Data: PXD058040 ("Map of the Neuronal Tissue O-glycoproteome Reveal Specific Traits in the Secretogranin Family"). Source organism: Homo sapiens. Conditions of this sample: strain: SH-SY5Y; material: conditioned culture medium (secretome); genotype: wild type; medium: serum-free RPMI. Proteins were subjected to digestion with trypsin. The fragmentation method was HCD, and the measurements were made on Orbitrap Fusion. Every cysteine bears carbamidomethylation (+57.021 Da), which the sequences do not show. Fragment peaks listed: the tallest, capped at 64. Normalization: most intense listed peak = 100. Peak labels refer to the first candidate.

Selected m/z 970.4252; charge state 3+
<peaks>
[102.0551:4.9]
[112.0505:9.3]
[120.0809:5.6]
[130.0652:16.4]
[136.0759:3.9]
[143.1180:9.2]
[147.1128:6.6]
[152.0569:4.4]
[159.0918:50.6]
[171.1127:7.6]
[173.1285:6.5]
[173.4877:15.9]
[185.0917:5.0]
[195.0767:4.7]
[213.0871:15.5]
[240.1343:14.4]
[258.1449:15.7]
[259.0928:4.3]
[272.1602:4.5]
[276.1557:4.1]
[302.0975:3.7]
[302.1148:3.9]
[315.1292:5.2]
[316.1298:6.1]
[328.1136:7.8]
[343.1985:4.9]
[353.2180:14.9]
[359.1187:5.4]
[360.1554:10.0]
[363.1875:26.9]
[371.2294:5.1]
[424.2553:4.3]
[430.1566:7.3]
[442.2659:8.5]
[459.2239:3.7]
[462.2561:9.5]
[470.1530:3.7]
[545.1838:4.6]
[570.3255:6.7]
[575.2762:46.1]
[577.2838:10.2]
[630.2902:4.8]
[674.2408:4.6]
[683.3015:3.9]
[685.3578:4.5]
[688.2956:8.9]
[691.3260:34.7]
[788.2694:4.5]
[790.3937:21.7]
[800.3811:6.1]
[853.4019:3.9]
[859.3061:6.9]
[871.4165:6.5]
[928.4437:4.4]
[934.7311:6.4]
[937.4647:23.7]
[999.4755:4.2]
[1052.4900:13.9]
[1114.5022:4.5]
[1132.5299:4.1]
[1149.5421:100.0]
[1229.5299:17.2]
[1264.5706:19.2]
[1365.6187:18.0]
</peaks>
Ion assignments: 147.1128 -> y1 | 276.1557 -> y2 | 363.1875 -> y3 | 462.2561 -> y4 | 577.2838 -> y5 | 691.3260 -> y6 | 790.3937 -> y7 | 937.4647 -> y8 | 1052.4900 -> y9 | 1149.5421 -> y10 | 575.2762 -> y10²⁺ | 1264.5706 -> y11 | 1365.6187 -> y12 | 171.1127 -> b2 | 258.1449 -> b3 | 371.2294 -> b4 | 442.2659 -> b5 | 570.3255 -> b6 | 685.3578 -> b7 | 800.3811 -> b8 | 871.4165 -> b9 | 928.4437 -> b10 | 999.4755 -> b11 | 1114.5022 -> b12 | 1229.5299 -> b13 | 240.1343 -> b3-H2O | 353.2180 -> b4-H2O | 424.2553 -> b5-H2O | 853.4019 -> b9-H2O | 143.1180 -> a2 | 185.0917 -> DP-CO internal | 213.0871 -> DP internal | 272.1602 -> SIA internal | 302.0975 -> DDA internal | 302.1148 -> DW internal | 315.1292 -> AQD internal | 316.1298 -> WE internal | 328.1136 -> DPD internal | 359.1187 -> QDD internal | 360.1554 -> PDF internal | 430.1566 -> AQDD internal | 459.2239 -> PDFV internal | 688.2956 -> PDFVND internal | 102.0551 -> immonium E | 120.0809 -> immonium F | 159.0918 -> immonium W
Best match: AVSIAQDDAGADDWETDPDFVNDVSEK
Chance of being right: 99%
PTMs: none
Calculated monoisotopic mass: 2908.2523 Da
Precursor error: +0.5 ppm
Matched intensity: 84%
Bonds covered: 24 of 26
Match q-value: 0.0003
Source protein: Src substrate cortactin (CTTN, Q14247)
Protein's organism: Homo sapiens
Precursor neutral mass: 2908.254 Da
Termini: one end was not made by the enzyme